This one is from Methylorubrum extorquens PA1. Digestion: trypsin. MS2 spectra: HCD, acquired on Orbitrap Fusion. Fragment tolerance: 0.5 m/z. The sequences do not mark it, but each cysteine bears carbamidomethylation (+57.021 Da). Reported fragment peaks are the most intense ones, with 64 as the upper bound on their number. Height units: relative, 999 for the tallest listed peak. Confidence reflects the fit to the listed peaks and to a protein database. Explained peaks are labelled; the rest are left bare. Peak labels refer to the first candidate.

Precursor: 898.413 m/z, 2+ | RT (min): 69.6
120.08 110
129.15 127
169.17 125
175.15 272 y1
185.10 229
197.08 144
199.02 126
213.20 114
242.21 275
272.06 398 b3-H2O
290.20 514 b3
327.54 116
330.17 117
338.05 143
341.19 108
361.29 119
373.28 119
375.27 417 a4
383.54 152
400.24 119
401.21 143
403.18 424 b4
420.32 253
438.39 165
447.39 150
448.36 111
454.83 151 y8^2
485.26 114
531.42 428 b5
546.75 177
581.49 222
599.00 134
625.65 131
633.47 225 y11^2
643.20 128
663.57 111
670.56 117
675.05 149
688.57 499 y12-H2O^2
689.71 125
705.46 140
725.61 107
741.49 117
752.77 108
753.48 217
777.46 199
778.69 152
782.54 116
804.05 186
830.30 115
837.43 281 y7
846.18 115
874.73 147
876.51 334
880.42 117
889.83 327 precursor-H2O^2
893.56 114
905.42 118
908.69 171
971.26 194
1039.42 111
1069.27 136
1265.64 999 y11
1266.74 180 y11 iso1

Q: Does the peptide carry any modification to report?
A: Nope.

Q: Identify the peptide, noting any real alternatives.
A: MSALQPEMAPYEAAMR (0.99)